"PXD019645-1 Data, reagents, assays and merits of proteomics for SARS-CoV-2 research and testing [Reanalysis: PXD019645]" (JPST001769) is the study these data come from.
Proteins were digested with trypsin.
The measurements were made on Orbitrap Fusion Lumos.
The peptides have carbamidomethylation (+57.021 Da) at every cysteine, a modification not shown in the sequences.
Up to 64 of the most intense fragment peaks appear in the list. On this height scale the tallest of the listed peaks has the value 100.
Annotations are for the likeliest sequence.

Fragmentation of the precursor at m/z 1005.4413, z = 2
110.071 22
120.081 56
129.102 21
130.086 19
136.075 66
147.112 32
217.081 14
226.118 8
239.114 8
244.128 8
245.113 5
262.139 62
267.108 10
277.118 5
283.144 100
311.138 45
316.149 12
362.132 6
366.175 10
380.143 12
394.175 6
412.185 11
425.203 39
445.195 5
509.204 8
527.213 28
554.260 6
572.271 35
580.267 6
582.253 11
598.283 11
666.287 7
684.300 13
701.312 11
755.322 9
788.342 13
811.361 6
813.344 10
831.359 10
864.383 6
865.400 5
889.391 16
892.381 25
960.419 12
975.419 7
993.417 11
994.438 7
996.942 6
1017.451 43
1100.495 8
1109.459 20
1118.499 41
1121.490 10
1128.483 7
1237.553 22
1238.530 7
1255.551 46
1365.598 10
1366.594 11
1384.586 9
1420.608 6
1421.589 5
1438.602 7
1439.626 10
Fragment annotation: y1 (147.112), y2 (262.139), y3 (425.203), y4 (572.271), y5 (701.312), y6 (788.342), y7 (889.391), y8 (960.419), y9 (1017.451), y10 (1118.499), y11 (1255.551), y12 (1384.586), b2 (311.138), b3 (412.185), b4 (527.213), b6 (755.322), b7 (892.381), b8 (993.417), b10 (1121.490), b13 (1438.602), y1-H2O (129.102), y1-NH3 (130.086), y2-H2O (244.128), y2-NH3 (245.113), y4-H2O (554.260), y10-H2O (1100.495), y11-H2O (1237.553), y11-NH3 (1238.530), y12-H2O (1366.594), b3-H2O (394.175), b4-H2O (509.204), b8-H2O (975.419), b13-H2O (1420.608), a2 (283.144), a7 (864.383), internal TD (217.081), internal HT (239.114), internal EH (267.108), internal EF (277.118), internal TDV (316.149), internal YTD-H2O (362.132), internal VEH (366.175), internal YTD (380.143), immonium H (110.071), immonium F (120.081), immonium Y (136.075)
Best candidate: FYTDVEHTGATSEFYDK (prob. 0.99)
Elemental formula: C91H124N20O32 | Calculated mass: 2008.8691 Da | Mass error: -0.5 ppm | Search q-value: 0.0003 | Precursor neutral mass: 2008.868 Da